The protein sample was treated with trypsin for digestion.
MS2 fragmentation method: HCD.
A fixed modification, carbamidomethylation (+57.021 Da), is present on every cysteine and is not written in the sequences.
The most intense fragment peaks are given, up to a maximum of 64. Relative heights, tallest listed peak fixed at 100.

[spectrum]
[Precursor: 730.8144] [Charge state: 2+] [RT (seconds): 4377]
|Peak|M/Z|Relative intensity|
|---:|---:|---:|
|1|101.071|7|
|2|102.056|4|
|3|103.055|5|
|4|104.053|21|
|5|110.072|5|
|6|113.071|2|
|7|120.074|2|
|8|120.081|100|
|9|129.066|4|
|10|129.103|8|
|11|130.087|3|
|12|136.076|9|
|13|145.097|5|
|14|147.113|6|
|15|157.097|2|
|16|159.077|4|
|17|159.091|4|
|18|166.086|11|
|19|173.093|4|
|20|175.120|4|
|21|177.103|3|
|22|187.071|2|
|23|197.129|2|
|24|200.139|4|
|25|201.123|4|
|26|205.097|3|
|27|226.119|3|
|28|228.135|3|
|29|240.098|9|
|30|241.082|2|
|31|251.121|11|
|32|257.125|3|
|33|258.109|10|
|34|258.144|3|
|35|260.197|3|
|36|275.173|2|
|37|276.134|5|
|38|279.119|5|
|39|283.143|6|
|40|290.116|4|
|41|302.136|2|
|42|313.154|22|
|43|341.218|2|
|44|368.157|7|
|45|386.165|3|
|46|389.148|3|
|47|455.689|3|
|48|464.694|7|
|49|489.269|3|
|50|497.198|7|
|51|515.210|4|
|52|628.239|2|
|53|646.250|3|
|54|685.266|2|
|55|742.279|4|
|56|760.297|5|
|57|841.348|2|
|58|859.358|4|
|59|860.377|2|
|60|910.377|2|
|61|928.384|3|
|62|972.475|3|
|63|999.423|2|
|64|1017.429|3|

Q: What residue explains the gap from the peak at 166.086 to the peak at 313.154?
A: The gap amounts to 147.068; the matching residue is phenylalanine (F) at residue mass 147.068.

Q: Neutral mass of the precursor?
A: The neutral mass is 1459.614 Da, from (m/z − 1.00728) × 2.

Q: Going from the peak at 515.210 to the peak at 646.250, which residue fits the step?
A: The gap is 131.040, which matches methionine (M), residue mass 131.040.

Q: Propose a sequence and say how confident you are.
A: EQQEMGGVSAMFF
Match probability: 99%

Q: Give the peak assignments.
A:
120.081	immonium F
313.154	y2
104.053	immonium M
166.086	y1
258.109	b2
240.098	b2-H2O
129.103	GV-CO internal
497.198	b4-H2O
368.157	b3-H2O
101.071	immonium Q
760.297	b7
515.210	b4
290.116	SAM internal
742.279	b7-H2O
102.056	a1
159.077	SA internal
859.358	b8
386.165	b3
928.384	b9-H2O
646.250	b5
257.125	QQ internal
389.148	QEM internal
1017.429	b10
258.144	VSA internal
841.348	b8-H2O
157.097	GV internal
999.423	b10-H2O
241.082	b2-NH3
628.239	b5-H2O
685.266	b6-H2O

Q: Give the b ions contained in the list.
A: b2, b3, b4, b5, b7, b8 and b10.